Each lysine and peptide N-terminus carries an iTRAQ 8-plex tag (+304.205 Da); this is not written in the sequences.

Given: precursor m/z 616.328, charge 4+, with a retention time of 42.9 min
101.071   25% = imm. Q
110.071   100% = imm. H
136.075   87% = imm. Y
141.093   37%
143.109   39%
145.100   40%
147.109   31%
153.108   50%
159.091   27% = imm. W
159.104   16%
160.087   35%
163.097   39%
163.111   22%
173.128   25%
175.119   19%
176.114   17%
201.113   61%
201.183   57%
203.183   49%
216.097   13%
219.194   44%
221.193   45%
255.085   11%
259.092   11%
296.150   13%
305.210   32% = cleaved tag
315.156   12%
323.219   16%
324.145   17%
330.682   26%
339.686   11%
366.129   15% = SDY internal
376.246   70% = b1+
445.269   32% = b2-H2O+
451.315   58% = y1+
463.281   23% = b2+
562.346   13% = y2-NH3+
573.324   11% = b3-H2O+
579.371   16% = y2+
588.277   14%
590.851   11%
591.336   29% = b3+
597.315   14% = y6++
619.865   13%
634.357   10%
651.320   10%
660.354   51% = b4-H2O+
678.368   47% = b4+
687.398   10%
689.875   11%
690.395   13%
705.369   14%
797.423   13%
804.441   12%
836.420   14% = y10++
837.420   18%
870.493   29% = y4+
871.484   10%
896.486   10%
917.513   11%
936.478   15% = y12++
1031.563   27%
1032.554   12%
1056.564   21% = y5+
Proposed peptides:
1. ASQSISDYLHWYQQK (almost certain)
Monoisotopic mass: 2461.2851 Da; Cleavages seen: 10 of 14; Residues the ladder does not order: S6-L9, Y12-Q13

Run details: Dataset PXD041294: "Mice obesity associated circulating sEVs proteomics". Sample details: organism: Mus musculus; strain: C57BL/6; material: circulating small extracellular vesicles from blood; extract: ultracentrifugation-purified small extracellular vesicles, tryptic peptides; diet: control diet and high fat diet samples mixed (iTRAQ). Proteolytic enzyme: trypsin. Instrument = Q Exactive.